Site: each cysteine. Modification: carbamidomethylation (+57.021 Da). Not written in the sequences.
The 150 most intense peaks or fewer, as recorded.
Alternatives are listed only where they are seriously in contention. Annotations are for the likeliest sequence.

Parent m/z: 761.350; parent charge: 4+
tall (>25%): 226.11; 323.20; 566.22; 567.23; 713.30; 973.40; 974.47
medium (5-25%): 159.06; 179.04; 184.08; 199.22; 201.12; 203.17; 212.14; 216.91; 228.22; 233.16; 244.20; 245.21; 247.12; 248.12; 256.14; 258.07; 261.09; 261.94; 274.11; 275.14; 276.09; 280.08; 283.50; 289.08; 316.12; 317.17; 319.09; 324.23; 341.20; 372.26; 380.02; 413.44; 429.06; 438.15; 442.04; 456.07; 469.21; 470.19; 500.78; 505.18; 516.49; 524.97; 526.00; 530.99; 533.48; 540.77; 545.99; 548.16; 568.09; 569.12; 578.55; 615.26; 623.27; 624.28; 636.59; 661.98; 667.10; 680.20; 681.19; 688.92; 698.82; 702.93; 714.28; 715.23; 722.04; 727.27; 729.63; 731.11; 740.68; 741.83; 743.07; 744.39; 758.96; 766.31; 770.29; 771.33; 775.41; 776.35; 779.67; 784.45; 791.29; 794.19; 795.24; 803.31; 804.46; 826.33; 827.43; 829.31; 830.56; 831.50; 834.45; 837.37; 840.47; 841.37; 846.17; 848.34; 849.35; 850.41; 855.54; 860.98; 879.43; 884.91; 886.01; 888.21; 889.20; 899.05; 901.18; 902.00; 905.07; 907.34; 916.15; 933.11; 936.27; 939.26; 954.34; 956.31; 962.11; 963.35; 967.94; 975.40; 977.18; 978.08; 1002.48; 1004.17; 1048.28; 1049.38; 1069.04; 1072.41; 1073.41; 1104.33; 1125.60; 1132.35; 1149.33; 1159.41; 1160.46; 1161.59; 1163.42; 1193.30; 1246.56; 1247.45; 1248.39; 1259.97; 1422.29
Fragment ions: 372.26: y(3); 469.21: y(4); 566.22: y(5); 713.30: y(6); 826.33: y(7); 973.40: y(8); 1072.41: y(9); 1159.41: y(10); 1246.56: y(11); 1125.60: y(20)++; 1163.42: b(10); 849.35: b(15)++; 567.23: y(5) 13C; 827.43: y(7) 13C; 974.47: y(8) 13C; 1160.46: y(10) 13C; 1247.45: y(11) 13C
Proposed peptide: N(deam)CGGDCKPCICTGSEVSSVFIFPPKPK (prob. 0.90)
Elemental formula: C130H204N34O42S4
Calculated monoisotopic mass: 3041.3755 Da
Explained intensity: 23%
Backbone bonds with an ion: 12 of 26
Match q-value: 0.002

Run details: Organism: Plasmodium berghei ANKA. Recorded for this sample: strain: ANKA; material: purified gametocytes; extract: co-immunoprecipitation, on-bead trypsin digest. Digestion protease: trypsin. These spectra were measured on Orbitrap Fusion Lumos. Fragment tolerance: 0.5 m/z.